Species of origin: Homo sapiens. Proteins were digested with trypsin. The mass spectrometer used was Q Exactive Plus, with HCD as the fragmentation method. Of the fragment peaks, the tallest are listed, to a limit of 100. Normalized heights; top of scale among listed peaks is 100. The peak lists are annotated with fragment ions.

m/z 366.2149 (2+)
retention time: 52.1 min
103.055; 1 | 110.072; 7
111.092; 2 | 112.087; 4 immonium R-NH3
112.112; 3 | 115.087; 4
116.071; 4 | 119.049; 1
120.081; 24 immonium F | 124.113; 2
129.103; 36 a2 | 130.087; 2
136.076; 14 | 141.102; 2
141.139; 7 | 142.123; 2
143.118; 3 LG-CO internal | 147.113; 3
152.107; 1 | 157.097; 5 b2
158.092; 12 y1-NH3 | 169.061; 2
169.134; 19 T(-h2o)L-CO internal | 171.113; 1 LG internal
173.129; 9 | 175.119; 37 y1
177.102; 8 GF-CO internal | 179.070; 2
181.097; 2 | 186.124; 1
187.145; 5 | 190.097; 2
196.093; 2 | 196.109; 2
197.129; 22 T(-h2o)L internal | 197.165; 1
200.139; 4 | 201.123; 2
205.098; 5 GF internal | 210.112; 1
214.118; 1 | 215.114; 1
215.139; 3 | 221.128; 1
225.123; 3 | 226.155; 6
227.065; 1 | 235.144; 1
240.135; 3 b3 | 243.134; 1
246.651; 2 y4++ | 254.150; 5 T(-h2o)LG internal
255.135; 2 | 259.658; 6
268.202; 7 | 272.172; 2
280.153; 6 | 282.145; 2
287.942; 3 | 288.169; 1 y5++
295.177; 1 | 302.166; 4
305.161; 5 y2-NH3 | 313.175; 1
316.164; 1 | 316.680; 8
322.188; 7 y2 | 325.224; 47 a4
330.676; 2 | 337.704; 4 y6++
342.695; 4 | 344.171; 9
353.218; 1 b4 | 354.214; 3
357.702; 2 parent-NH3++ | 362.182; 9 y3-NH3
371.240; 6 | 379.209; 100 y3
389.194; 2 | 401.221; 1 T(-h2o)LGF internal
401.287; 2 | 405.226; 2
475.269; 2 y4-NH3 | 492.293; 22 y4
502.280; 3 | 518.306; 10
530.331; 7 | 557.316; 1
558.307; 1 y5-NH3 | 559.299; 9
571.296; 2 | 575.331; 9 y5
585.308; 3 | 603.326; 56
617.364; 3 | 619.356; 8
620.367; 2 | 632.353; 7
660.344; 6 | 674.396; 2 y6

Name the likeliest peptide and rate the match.
GVT(-h2o)LGFR
Match confidence: fairly high

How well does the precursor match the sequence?
Using the theoretical m/z of 366.2136, one obtains an error of +3.6 ppm.

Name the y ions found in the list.
y1, y2, y3, y4, y5 and y6.

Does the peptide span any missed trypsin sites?
Zero.